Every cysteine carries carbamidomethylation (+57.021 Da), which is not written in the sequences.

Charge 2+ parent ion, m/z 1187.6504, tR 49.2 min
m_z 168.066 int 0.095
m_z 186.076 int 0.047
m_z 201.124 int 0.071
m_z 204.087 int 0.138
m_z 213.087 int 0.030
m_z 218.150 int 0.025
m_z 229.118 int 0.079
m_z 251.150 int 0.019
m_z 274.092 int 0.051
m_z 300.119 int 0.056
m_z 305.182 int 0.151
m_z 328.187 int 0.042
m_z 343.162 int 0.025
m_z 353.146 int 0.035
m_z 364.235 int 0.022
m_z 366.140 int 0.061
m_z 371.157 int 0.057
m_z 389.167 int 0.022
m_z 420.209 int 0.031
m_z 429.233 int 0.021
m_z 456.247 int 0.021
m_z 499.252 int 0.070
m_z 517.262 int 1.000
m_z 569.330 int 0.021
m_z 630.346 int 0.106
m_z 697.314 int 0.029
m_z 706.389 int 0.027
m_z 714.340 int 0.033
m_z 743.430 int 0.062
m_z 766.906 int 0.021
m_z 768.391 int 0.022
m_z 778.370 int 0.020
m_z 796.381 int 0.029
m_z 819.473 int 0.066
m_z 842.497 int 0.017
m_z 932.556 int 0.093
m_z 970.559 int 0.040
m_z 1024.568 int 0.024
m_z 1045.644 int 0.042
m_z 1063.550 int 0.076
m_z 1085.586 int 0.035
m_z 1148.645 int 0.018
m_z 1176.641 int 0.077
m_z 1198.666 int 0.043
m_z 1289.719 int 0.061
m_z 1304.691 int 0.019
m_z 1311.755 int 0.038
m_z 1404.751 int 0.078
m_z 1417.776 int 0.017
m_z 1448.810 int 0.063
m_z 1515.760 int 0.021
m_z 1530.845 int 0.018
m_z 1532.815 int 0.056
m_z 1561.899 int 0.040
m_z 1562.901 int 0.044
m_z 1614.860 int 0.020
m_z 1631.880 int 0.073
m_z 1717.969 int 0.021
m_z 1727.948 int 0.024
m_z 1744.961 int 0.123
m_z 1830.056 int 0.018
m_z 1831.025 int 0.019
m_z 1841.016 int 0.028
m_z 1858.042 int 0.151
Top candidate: DIVTNNGVIHLIDQVLIPDSAK
Conf.: 0.99
Modified residues: none; Elemental formula: C105H176N28O34; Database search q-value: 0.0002
Peak labels: 218.150 = y2, 305.182 = y3, 420.209 = y4, 517.262 = y5, 630.346 = y6, 743.430 = y7, 842.497 = y8, 970.559 = y9, 1085.586 = y10, 1198.666 = y11, 1311.755 = y12, 1448.810 = y13, 1561.899 = y14, 1717.969 = y16, 229.118 = b2, 328.187 = b3, 429.233 = b4, 714.340 = b7, 1063.550 = b10, 1176.641 = b11, 1289.719 = b12, 1404.751 = b13, 1532.815 = b14, 766.906 = b14 2+, 1631.880 = b15, 1744.961 = b16, 1858.042 = b17, 499.252 = y5-H2O, 697.314 = b7-NH3, 796.381 = b8-NH3, 1614.860 = b15-NH3, 1727.948 = b16-NH3, 1841.016 = b17-NH3, 201.124 = a2, 1148.645 = a11, 1830.056 = a17, 213.087 = internal PD, 251.150 = internal IH, 300.119 = internal PDS, 343.162 = internal DQV, 364.235 = internal IHL, 371.157 = internal PDSA, 456.247 = internal IDQV, 1562.901 = y14 isotope

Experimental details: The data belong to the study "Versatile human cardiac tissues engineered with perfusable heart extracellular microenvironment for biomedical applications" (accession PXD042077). Taxonomy: Sus scrofa domesticus. Sample details: material: decellularized heart extracellular matrix hydrogel. The enzyme used for digestion was trypsin. MS2 spectra: HCD, acquired on Q Exactive HF.